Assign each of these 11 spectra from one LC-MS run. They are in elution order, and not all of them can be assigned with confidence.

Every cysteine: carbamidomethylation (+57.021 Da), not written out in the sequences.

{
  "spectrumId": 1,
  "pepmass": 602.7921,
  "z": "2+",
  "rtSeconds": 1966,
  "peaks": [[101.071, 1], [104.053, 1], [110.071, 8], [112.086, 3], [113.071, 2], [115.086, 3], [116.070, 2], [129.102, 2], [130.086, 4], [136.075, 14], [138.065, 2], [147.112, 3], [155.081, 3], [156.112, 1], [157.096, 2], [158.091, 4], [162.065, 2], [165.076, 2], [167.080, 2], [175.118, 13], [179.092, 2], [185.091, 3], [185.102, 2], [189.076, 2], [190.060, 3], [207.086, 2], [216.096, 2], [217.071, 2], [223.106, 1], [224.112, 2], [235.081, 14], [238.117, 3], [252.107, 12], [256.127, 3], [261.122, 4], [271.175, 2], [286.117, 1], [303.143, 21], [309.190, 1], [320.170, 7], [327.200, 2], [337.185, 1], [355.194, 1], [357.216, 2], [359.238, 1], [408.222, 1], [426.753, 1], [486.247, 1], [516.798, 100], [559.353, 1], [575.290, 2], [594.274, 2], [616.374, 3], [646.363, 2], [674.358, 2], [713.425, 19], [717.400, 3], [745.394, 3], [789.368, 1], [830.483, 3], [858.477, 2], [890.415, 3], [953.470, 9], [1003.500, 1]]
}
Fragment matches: 147.112 = y1, 953.470 = y8, 252.107 = b2, 129.102 = y1-H2O, 130.086 = y1-NH3, 235.081 = b2-NH3, 224.112 = a2, 594.274 = precursor-NH3++, 101.071 = immonium Q, 104.053 = immonium M, 110.071 = immonium H, 136.075 = immonium Y
Ranked matches:
#1 NHPSYSQMIK | 60%
#2 anything else | 40%

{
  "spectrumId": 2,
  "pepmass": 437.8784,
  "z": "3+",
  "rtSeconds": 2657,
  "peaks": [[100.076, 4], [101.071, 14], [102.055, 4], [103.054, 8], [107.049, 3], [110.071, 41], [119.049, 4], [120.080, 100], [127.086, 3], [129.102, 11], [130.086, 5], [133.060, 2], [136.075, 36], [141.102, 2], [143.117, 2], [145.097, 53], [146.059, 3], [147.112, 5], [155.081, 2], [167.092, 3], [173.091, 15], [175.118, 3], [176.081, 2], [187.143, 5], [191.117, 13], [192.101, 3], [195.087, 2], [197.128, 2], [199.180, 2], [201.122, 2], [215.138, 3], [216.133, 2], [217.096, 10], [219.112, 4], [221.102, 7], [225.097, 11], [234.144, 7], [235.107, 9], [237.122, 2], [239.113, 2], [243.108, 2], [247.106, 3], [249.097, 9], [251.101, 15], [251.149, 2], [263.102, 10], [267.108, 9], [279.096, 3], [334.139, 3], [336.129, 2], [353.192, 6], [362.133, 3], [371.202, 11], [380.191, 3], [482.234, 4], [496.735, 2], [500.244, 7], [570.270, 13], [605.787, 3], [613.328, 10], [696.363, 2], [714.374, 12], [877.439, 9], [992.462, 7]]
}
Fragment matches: 147.112 = y1, 234.144 = y2, 371.202 = y3, 500.244 = y4, 613.328 = y5, 714.374 = y6, 877.439 = y7, 992.462 = y8, 496.735 = y8++, 570.270 = y9++, 605.787 = y10++, 173.091 = b2, 129.102 = y1-H2O, 130.086 = y1-NH3, 216.133 = y2-H2O, 353.192 = y3-H2O, 482.234 = y4-H2O, 696.363 = y6-H2O, 155.081 = b2-H2O, 145.097 = a2, 187.143 = int TL-CO, 191.117 = int AF-CO, 197.128 = int TL-H2O, 215.138 = int TL, 219.112 = int AF, 225.097 = int HS, 235.107 = int FD-CO, 239.113 = int EH-CO, 249.097 = int EH-H2O, 251.101 = int DY-CO, 263.102 = int FD, 267.108 = int EH, 279.096 = int DY, 334.139 = int AFD, 380.191 = int LEH, 102.055 = immonium E, 110.071 = immonium H, 120.080 = immonium F, 136.075 = immonium Y
Ranked matches:
#1 TAFDYTLEHSK | 99%
Elemental formula: C59H86N14O20 | Error: -0.7 ppm | Source protein: Api5-prov protein, putative (Bm10134, A0A0H5S7N7)

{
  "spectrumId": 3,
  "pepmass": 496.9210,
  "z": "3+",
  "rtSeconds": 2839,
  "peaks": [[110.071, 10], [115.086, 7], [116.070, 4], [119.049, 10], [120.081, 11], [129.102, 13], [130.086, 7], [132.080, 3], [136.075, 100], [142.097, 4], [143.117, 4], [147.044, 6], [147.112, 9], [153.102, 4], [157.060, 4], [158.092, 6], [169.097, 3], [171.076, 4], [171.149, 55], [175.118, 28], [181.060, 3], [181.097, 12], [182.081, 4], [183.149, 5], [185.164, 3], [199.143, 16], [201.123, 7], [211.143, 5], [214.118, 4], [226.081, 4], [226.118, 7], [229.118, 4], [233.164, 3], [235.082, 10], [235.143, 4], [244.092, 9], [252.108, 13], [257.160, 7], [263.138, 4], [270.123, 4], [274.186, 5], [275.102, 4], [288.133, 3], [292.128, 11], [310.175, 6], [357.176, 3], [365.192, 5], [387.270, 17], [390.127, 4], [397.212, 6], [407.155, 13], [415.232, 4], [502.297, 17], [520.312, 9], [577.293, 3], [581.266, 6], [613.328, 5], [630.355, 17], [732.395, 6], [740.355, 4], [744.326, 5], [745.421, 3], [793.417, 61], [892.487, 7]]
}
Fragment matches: 147.112 = y1, 310.175 = y2, 520.312 = y4, 745.421 = y6, 252.108 = b2, 365.192 = b3, 581.266 = b5, 744.326 = b6, 129.102 = y1-H2O, 130.086 = y1-NH3, 235.082 = b2-NH3, 110.071 = immonium H, 136.075 = immonium Y
Ranked matches:
#1 NHITDYPQPLYK | 99%
Elemental formula: C69H101N17O20 | Error: +0.2 ppm | Source protein: ribonuclease H (Bm4580, A0A0H5RZT3)

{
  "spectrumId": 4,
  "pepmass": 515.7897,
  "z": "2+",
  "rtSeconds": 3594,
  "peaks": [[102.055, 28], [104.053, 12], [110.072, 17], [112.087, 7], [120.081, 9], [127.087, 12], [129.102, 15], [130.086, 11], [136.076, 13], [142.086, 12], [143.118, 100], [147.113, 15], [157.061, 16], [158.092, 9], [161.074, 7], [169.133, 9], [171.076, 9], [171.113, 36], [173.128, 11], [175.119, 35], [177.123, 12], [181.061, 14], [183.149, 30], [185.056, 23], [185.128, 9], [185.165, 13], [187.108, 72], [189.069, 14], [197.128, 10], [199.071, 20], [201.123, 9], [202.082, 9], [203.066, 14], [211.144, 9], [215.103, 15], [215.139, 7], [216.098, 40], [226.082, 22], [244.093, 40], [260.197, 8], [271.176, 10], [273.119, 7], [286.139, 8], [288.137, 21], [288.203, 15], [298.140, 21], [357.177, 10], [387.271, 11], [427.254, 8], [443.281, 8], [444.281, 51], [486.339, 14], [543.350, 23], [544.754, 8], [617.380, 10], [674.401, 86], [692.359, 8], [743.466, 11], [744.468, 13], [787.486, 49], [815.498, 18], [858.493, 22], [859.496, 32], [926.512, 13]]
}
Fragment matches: 175.119 = y1, 288.203 = y2, 387.271 = y3, 486.339 = y4, 617.380 = y5, 674.401 = y6, 787.486 = y7, 244.093 = b2, 357.177 = b3, 158.092 = y1-NH3, 271.176 = y2-NH3, 226.082 = b2-H2O, 216.098 = a2, 288.137 = int GMV, 102.055 = immonium E, 104.053 = immonium M, 112.087 = immonium R-NH3
Ranked matches:
#1 NEIGMVVIR | 99%
Elemental formula: C44H79N13O13S | Error: +0.7 ppm | Source protein: Small nuclear ribonucleoprotein G (bma-snr-7, A0A0I9N7Z1)

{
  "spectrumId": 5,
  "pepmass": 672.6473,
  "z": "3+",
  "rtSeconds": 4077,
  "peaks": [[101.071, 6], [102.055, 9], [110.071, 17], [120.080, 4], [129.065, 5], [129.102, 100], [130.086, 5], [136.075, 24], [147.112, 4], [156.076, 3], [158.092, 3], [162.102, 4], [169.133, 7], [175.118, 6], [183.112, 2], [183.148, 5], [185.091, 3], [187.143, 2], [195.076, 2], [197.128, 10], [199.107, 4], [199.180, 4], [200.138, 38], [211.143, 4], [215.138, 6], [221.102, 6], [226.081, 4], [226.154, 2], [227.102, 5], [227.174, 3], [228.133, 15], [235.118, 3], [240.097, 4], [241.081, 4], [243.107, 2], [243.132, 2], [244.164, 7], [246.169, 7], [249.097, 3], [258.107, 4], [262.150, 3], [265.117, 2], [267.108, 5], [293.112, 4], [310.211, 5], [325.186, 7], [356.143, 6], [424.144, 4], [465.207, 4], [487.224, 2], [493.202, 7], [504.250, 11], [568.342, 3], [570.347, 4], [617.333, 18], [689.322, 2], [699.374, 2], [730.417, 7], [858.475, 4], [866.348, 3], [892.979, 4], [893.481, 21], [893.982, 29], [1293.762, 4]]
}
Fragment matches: 175.118 = y1, 262.150 = y2, 504.250 = y4, 617.333 = y5, 730.417 = y6, 858.475 = y7, 866.348 = b7, 158.092 = y1-NH3, 487.224 = y4-NH3, 185.091 = b2-H2O, 101.071 = immonium Q, 102.055 = immonium E, 136.075 = immonium Y
Ranked matches:
#1 TTQENYEYEQILNQSR | 90%
Elemental formula: C85H130N24O33 | Error: -1.6 ppm | Source protein: BMA-TLN-1, isoform a (bma-tln-1, A0A0J9Y905)

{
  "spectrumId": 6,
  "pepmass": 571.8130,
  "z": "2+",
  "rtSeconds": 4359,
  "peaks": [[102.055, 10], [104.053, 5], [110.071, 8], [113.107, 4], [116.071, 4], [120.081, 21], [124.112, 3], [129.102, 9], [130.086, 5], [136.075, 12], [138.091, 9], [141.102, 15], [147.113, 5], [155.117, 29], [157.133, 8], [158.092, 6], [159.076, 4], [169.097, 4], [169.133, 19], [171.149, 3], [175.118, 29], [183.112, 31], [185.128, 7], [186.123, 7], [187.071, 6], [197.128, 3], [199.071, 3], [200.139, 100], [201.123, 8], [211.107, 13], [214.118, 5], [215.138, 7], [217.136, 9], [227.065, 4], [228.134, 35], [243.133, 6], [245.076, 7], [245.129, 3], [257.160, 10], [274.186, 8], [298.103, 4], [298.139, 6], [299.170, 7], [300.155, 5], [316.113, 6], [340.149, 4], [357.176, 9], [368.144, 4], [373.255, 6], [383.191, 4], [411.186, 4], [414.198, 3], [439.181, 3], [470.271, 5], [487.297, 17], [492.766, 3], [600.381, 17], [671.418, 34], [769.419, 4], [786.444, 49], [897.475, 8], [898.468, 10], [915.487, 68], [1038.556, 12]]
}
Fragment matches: 175.118 = y1, 274.186 = y2, 373.255 = y3, 487.297 = y4, 600.381 = y5, 671.418 = y6, 786.444 = y7, 915.487 = y8, 228.134 = b2, 357.176 = b3, 158.092 = y1-NH3, 257.160 = y2-NH3, 470.271 = y4-NH3, 769.419 = y7-NH3, 897.475 = y8-H2O, 898.468 = y8-NH3, 211.107 = b2-NH3, 340.149 = b3-NH3, 200.139 = a2, 157.133 = int AL-CO, 159.076 = int DA-CO, 185.128 = int AL, 186.123 = int NV-CO, 187.071 = int DA, 214.118 = int NV, 215.138 = int LE-CO, 227.065 = int ED-H2O, 243.133 = int LE, 245.076 = int ED, 298.103 = int EDA-H2O, 299.170 = int ALN, 300.155 = int DAL, 316.113 = int EDA, 414.198 = int DALN, 102.055 = immonium E
Ranked matches:
#1 NLEDALNVVR | 99%
Elemental formula: C48H83N15O17 | Error: +2.0 ppm | Source protein: T-complex protein 1 subunit gamma (bma-cct-3, A0A0K0IYP4)

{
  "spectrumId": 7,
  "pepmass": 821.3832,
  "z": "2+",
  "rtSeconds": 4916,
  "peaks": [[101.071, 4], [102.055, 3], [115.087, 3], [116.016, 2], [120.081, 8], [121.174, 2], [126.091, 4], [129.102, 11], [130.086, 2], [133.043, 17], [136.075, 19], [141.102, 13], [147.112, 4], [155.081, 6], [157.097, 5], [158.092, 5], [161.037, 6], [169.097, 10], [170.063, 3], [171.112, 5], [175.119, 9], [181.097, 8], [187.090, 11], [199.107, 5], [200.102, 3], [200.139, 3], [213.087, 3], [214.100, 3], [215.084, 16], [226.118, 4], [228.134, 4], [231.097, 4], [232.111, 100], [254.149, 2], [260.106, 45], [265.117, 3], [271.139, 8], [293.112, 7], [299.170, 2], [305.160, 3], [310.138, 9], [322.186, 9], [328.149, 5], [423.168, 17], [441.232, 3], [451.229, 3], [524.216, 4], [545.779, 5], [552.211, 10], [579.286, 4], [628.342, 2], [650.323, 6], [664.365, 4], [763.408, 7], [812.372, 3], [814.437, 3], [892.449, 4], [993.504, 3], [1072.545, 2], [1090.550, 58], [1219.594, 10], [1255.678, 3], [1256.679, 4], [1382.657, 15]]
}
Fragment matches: 175.119 = y1, 322.186 = y2, 451.229 = y3, 579.286 = y4, 650.323 = y5, 763.408 = y6, 892.449 = y7, 993.504 = y8, 1090.550 = y9, 545.779 = y9++, 1219.594 = y10, 1382.657 = y11, 260.106 = b2, 423.168 = b3, 552.211 = b4, 158.092 = y1-NH3, 305.160 = y2-NH3, 1072.545 = y9-H2O, 133.043 = a1, 232.111 = a2, 524.216 = a4, 812.372 = precursor-H2O++, 171.112 = int PT-CO, 181.097 = int PT-H2O, 199.107 = int PT, 200.102 = int AQ, 213.087 = int TE-H2O, 231.097 = int TE, 265.117 = int YE-CO, 293.112 = int YE, 310.138 = int EPT-H2O, 328.149 = int EPT, 441.232 = int PTEL, 101.071 = immonium Q, 102.055 = immonium E, 120.081 = immonium F, 136.075 = immonium Y
Ranked matches:
#1 CVYEPTELAQEFR | 99%
Elemental formula: C72H108N18O24S | Error: +0.8 ppm | Source protein: NADH dehydrogenase [ubiquinone] iron-sulfur protein 3, mitochondrial (bma-nuo-2, A0A0J9Y918)

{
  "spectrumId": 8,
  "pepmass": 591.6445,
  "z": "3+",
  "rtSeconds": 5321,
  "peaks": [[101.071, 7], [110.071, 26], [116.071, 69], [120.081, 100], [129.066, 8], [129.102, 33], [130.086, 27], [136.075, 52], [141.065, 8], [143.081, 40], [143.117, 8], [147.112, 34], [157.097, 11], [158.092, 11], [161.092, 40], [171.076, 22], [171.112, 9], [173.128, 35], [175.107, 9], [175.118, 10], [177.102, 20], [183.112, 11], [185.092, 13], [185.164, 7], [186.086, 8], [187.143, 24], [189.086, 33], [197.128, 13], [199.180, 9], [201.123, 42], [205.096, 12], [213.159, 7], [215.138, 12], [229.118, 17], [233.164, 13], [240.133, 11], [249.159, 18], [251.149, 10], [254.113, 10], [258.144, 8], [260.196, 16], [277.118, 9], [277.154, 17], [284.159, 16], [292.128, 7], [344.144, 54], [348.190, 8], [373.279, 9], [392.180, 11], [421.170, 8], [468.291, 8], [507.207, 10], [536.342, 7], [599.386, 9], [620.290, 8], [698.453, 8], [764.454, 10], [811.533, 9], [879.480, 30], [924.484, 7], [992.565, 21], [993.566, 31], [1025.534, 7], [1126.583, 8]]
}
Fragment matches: 147.112 = y1, 468.291 = y4, 924.484 = y9, 1025.534 = y10, 1126.583 = y11, 201.123 = b2, 258.144 = b3, 129.102 = y1-H2O, 130.086 = y1-NH3, 183.112 = b2-H2O, 240.133 = b3-H2O, 173.128 = a2, 292.128 = int SGF, 421.170 = int SGFE, 110.071 = immonium H, 120.081 = immonium F
Ranked matches:
#1 ISGFEITTDGANVHLAK | 90%
Elemental formula: C78H125N21O26 | Error: +0.7 ppm | Source protein: Mitochondrial glycoprotein (Bma-cri-3, A0A4E9F3S9)
Likely co-fragmented peptide: STLDDLYLLK, charge 2, m/z 590.83; its peaks: 189.086 = b2, 260.196 = y2, 373.279 = y3, 536.342 = y4, 764.454 = y6, 879.480 = y7, 992.565 = y8

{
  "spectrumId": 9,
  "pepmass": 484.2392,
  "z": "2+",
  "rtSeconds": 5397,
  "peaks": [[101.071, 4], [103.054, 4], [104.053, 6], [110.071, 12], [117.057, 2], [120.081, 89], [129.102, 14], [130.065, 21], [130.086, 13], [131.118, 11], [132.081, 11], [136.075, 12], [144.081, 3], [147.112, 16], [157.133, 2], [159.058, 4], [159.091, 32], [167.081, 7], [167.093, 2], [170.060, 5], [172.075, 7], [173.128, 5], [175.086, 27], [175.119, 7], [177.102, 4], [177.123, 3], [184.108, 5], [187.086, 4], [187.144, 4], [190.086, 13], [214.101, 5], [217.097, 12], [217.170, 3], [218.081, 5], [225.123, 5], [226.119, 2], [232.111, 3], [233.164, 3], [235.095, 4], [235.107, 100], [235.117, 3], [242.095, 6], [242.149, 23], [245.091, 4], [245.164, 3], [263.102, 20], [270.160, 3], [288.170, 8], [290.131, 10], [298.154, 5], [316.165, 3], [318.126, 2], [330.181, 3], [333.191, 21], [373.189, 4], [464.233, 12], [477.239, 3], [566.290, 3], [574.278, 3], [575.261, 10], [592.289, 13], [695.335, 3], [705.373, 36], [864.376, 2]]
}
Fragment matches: 147.112 = y1, 333.191 = y2, 464.233 = y3, 592.289 = y4, 705.373 = y5, 263.102 = b2, 129.102 = y1-H2O, 130.086 = y1-NH3, 316.165 = y2-NH3, 574.278 = y4-H2O, 575.261 = y4-NH3, 245.091 = b2-H2O, 235.107 = a2, 242.149 = int LQ, 290.131 = int MW-CO, 318.126 = int MW, 373.189 = int LQM, 101.071 = immonium Q, 104.053 = immonium M, 120.081 = immonium F, 159.091 = immonium W
Ranked matches:
#1 DFLQMWK | 98%
Elemental formula: C46H66N10O11S | Error: +0.5 ppm | Source protein: AP complex subunit beta (bma-apb-1, A0A0H5RZJ7)

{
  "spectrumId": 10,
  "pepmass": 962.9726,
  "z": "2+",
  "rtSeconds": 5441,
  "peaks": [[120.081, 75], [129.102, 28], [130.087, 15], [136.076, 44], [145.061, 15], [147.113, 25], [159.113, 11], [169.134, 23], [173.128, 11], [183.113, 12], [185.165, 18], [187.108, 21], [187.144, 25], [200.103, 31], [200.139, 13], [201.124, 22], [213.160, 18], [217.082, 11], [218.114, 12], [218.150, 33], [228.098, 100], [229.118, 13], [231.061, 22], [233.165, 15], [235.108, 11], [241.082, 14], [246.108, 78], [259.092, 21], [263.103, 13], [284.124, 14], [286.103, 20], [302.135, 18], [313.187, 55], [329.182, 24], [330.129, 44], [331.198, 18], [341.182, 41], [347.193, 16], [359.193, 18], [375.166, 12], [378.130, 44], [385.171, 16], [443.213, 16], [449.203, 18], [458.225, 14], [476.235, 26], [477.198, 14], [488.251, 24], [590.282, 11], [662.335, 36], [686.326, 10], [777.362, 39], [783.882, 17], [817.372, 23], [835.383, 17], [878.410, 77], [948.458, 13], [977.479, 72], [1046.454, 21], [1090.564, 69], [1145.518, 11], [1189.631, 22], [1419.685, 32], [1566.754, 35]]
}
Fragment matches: 147.113 = y1, 218.150 = y2, 347.193 = y3, 476.235 = y4, 662.335 = y6, 777.362 = y7, 878.410 = y8, 977.479 = y9, 1090.564 = y10, 1189.631 = y11, 1419.685 = y13, 1566.754 = y14, 783.882 = y14++, 145.061 = b2, 246.108 = b3, 359.193 = b4, 835.383 = b8, 129.102 = y1-H2O, 130.087 = y1-NH3, 200.139 = y2-H2O, 201.124 = y2-NH3, 329.182 = y3-H2O, 458.225 = y4-H2O, 228.098 = b3-H2O, 341.182 = b4-H2O, 488.251 = b5-H2O, 817.372 = b8-H2O, 218.114 = a3, 331.198 = a4, 159.113 = int SV-CO, 185.165 = int VI-CO, 187.108 = int SV, 213.160 = int VI, 217.082 = int TD, 229.118 = int VE, 231.061 = int DD, 235.108 = int FD-CO, 241.082 = int EE-H2O, 259.092 = int EE, 263.103 = int FD, 284.124 = int DSV-H2O, 302.135 = int DSV, 330.129 = int DDV, 378.130 = int FDD, 443.213 = int DDVI, 477.198 = int FDDV, 120.081 = immonium F
Ranked matches:
#1 SGTIFDDVIVTDSVEEAK | 99%
Elemental formula: C83H133N19O33 | Error: -0.3 ppm

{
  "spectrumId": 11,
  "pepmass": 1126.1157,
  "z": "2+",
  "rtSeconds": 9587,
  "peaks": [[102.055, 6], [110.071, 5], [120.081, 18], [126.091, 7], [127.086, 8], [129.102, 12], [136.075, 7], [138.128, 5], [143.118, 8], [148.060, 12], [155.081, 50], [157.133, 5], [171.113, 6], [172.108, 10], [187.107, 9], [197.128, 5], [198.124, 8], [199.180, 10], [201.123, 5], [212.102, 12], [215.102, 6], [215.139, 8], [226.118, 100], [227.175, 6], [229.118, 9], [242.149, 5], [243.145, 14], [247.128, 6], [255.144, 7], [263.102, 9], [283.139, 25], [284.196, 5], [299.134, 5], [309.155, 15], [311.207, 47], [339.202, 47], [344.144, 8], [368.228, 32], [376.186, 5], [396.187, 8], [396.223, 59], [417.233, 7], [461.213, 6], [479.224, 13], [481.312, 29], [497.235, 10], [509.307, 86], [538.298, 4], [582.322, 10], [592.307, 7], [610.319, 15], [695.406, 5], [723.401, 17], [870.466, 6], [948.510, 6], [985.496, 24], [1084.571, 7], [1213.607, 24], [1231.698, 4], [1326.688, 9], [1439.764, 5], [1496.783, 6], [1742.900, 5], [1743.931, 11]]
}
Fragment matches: 148.060 = y1, 247.128 = y2, 417.233 = y4, 171.113 = b2, 396.223 = b5, 509.307 = b6, 1231.698 = b13, 229.118 = y2-H2O, 143.118 = a2, 368.228 = a5, 481.312 = a6, 226.118 = int PGA, 242.149 = int GAI, 284.196 = int LLG, 299.134 = int PNS, 309.155 = int PPN, 339.202 = int IPGA, 344.144 = int DVE, 376.186 = int IFD, 396.187 = int PPNS, 497.235 = int PPNST, 610.319 = int PPNSTL, 102.055 = immonium E, 120.081 = immonium F
Ranked matches:
#1 GIPGAIPPNSTLIFDVELLGVE | 90%
Elemental formula: C104H167N23O32 | Error: +0.9 ppm

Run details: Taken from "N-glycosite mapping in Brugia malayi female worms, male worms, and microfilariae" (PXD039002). Species of origin: Brugia malayi. Conditions of this sample: material: microfilariae; time: microfilariae; treatment: PNGase F deglycosylation in 18O water; extract: total tryptic peptides (no enrichment). Proteolysis was carried out with trypsin. Precursors were fragmented using HCD; instrument: Q Exactive.